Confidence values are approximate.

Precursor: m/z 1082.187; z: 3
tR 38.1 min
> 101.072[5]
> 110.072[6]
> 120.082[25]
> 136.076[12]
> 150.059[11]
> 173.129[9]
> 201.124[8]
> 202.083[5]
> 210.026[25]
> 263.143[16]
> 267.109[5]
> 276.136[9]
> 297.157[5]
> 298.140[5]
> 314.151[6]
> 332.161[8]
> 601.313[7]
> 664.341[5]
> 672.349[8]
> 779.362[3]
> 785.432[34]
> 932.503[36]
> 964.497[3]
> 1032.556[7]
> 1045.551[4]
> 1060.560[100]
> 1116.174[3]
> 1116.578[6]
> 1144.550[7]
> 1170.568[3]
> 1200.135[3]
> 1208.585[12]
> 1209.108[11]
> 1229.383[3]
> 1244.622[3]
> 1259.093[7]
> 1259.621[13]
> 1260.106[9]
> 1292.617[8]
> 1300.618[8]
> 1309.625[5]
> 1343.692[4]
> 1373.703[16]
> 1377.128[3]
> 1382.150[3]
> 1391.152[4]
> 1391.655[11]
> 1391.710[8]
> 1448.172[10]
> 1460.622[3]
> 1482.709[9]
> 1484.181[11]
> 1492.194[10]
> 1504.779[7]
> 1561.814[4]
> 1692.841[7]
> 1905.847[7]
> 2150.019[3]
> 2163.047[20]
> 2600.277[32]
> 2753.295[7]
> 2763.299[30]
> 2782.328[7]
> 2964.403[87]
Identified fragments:
Imm-Q: 101.072
Imm-H: 110.072
Imm-F: 120.082
Imm-Y: 136.076
y1: 150.059
internal-SI-28: 173.129
internal-SI: 201.124
internal-NS: 202.083
y2: 263.143
internal-HE: 267.109
internal-FQ: 276.136
internal-APE: 298.140
y3-18: 332.161
b5: 601.313
b6: 672.349
b7: 785.432
b8: 932.503
a9: 1032.556
b9: 1060.560
y10: 1208.585
b11: 1244.622
b23^2+: 1259.093
b24-18^2+: 1300.618
b24^2+: 1309.625
b12-18: 1373.703
b25-18^2+: 1382.150
b25^2+: 1391.152
b25^2+ 13C: 1391.655
b12: 1391.710
b26^2+: 1448.172
b27-18^2+: 1482.709
b13: 1504.779
b14: 1561.814
b15: 1692.841
b24-18: 2600.277
b25-18: 2763.299
b27-18: 2964.403
Candidate: FRAPEALFQPSFLGMESAGIHETTYNSIM
Match probability: 99%
Next best: none close
Molecular formula: C146H218N36O44S2
Theoretical neutral mass: 3243.5369 Da
Matched intensity: 75%
Cleavages seen: 17 of 28
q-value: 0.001
Measured neutral mass: 3243.539 Da

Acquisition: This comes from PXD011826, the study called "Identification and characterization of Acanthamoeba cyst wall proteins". The sample was sourced from Acanthamoeba castellanii str. Neff. Sample conditions: strain: Neff; material: purified mature cyst walls. The proteins underwent trypsin digestion.